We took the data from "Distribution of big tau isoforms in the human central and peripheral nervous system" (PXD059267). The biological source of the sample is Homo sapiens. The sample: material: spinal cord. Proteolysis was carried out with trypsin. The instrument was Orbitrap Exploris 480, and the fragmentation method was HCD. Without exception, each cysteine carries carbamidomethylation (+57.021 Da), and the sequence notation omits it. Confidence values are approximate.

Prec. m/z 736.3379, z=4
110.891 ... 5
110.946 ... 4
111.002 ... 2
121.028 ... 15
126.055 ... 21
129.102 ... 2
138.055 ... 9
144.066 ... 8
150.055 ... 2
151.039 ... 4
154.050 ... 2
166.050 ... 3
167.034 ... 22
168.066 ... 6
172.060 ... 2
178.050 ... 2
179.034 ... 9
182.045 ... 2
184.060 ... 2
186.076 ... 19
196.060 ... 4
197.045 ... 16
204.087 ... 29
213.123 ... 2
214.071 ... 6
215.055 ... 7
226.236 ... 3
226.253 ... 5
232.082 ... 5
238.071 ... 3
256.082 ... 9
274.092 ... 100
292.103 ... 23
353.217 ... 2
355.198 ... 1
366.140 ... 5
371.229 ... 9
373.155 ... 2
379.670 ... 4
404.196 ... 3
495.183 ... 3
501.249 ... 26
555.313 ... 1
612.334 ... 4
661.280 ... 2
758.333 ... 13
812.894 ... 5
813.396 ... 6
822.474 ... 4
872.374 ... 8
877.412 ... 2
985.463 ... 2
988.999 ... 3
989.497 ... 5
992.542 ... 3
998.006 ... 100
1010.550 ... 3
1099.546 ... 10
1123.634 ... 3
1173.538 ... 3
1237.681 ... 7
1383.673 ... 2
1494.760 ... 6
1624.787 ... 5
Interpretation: KLEPSGPISTINPCPPCK with O-linked sugar of composition HexNAc1Hex1NeuAc2 (+947.323 Da) (unlocalised) [high]
Fragment matches: 404.20 y(3) | 501.25 y(4) | 661.28 y(5) | 758.33 y(6) | 379.67 y(6) 2+ | 872.37 y(7) | 985.46 y(8) | 1173.54 y(10) | 1383.67 y(12) | 1624.79 y(15) | 812.89 y(15) 2+ | 877.41 y(16) 2+ | 371.23 b(3) | 555.31 b(5) | 612.33 b(6) | 355.20 b(7) 2+ | 822.47 b(8) | 1010.55 b(10) | 1123.63 b(11) | 1237.68 b(12) | 1494.76 b(14) | 129.10 y(1)-H2O | 353.22 b(3)-H2O | 992.54 b(10)-H2O | 138.06 HexNAc fragment | 144.07 HexNAc fragment | 168.07 HexNAc-2H2O | 186.08 HexNAc-H2O | 204.09 HexNAc | 274.09 NeuAc-H2O | 292.10 NeuAc | 366.14 HexHexNAc | 998.01 Y0 2+ | 1099.55 Y1 2+ | 813.40 y(15) 2+ M+1